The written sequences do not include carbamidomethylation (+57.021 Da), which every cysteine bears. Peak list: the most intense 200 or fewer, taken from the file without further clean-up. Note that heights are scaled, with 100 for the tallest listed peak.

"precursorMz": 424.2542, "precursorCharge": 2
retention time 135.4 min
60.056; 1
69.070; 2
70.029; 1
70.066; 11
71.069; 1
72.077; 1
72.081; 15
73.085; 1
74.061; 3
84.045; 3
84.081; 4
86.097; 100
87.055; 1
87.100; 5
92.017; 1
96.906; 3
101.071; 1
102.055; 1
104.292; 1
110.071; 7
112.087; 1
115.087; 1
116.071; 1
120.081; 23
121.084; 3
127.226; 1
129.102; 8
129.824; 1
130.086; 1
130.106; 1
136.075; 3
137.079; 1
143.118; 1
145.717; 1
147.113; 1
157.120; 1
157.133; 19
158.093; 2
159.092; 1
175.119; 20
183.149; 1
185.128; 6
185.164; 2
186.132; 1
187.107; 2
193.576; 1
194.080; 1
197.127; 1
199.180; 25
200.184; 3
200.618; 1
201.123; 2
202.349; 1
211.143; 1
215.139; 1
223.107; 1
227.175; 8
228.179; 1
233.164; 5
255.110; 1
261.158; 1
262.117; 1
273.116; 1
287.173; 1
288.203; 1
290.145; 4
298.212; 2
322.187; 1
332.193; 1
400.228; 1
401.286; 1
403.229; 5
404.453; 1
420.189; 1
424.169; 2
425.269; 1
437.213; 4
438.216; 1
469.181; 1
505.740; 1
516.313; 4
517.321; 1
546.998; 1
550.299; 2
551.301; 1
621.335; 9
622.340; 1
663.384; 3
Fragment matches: y1 +R = 175.119; y2 +D = 290.145; y3 +F = 437.213; y4 +I = 550.299; y5 +A = 621.335; b2 +LL = 227.175; b3 +A = 298.212; y1-NH3 = 158.093; y2-NH3 = 273.116; y3-NH3 = 420.189; a2 = 199.180; int(LA-CO) = 157.133; int(LA) = 185.128; int(IF-CO) = 233.164; int(IF) = 261.158; immonium L/I = 86.097; immonium R-NH3 = 112.087; immonium F = 120.081; immonium L/I isotope = 87.100; immonium F isotope = 121.084; int(LA) isotope = 186.132; a2 isotope = 200.184; b2 isotope = 228.179; y3 isotope = 438.216; y4 isotope = 551.301; y5 isotope = 622.340
Sequences that fit:
- LLAIFDR - 99%
Modifications: none; Chemical formula: C40H66N10O10; Calculated mass: 846.4963 Da; Bonds covered: 5 of 6; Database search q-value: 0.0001; Order not shown by the fragments: none

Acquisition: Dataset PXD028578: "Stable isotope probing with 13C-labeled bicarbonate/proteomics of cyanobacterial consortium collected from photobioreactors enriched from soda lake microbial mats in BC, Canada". The sample: organism: cyanobacterial consortium (Candidatus Phormidium alkaliphilum with heterotrophic bacteria); material: cell pellet; treatment: 13C-bicarbonate (2% 13C); setting: stirred photobioreactor, 16:8 h light:dark. Digestion protease: trypsin. Spectra from Q Exactive, fragmentation method HCD.